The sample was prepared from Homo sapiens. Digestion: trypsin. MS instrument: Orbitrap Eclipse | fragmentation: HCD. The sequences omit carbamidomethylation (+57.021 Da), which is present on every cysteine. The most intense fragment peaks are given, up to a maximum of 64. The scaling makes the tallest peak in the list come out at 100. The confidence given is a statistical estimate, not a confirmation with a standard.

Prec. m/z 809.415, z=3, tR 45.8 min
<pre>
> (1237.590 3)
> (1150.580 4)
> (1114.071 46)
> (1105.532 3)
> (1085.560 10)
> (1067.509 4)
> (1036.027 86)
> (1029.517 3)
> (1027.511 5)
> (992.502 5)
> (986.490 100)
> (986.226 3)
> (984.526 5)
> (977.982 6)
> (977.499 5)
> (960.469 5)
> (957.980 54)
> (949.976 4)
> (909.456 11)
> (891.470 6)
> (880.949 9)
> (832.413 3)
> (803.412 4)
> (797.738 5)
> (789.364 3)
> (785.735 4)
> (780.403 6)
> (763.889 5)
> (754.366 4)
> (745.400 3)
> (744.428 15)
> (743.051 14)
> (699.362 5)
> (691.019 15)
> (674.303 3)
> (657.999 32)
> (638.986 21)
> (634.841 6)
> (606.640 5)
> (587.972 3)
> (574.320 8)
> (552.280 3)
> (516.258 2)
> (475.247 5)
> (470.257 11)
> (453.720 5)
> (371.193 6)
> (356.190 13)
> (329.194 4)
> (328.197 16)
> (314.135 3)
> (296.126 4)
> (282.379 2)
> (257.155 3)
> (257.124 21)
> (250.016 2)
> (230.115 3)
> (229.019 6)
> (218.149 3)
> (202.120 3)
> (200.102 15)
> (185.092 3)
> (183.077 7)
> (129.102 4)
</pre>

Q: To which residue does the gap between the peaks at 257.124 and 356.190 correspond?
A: gap=99.066; residue=valine (V); residue mass=99.068

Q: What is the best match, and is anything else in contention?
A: AQGVVGPGPHEEQRPYPQGLPGR - very high, 99%

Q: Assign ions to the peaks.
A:
ion	m/z
b2-NH3	183.077
b2	200.102
b3	257.124
a4	328.197
y3	329.194
b4	356.190
y11²⁺	634.841
y12²⁺	699.362
y21³⁺	743.051
b9-H2O	745.400
y13²⁺	763.889
y22³⁺	785.735
precursor-H2O³⁺	803.412
y14²⁺	832.413
y15²⁺	880.949
y16²⁺	909.456
y17²⁺	957.980
y18-H2O²⁺	977.499
y18-NH3²⁺	977.982
y9	984.526
y18²⁺	986.490
y19-NH3²⁺	1027.511
b11	1029.517
y19²⁺	1036.027
y20²⁺	1085.560
y21²⁺	1114.071